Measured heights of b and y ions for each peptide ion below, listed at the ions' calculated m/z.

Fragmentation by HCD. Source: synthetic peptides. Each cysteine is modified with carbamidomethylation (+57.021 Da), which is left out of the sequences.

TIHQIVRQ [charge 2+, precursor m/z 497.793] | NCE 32
147.08 3 y1
215.14 3 b2
352.20 15 b3
390.73 100 y6^2+
402.25 8 y3
424.76 5 b7^2+
447.27 5 y7^2+
480.26 5 b4
515.33 30 y4
593.34 4 b5
643.39 56 y5
780.45 46 y6

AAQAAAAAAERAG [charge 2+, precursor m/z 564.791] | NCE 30
143.08 18 b2
147.08 2 y2
271.14 60 b3
303.18 10 y3
342.18 39 b4
413.21 29 b5
432.22 12 y4
484.25 18 b6
493.75 3 y11^2+
503.26 33 y5
555.29 10 b7
574.29 55 y6
626.33 3 b8
645.33 73 y7
697.36 2 b9
716.37 100 y8
787.41 82 y9
858.44 69 y10
986.50 6 y11

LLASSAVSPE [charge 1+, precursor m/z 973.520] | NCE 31
227.18 35 b2
245.11 100 y2
298.21 22 b3
332.15 51 y3
385.24 20 b4
472.28 23 b5
543.31 75 b6
642.38 37 b7
729.41 25 b8

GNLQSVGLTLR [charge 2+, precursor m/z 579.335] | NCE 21
172.07 30 b2
175.12 6 y1
285.16 43 b3
288.20 7 y2
389.25 24 y3
413.21 19 b4
437.26 11 y8^2+
493.80 49 y9^2+
500.25 12 b5
502.33 12 y4
550.82 3 y10^2+
559.36 95 y5
599.31 15 b6
656.34 3 b7
658.42 34 y6
745.46 100 y7
769.42 5 b8
870.47 2 b9
873.52 53 y8
986.60 8 y9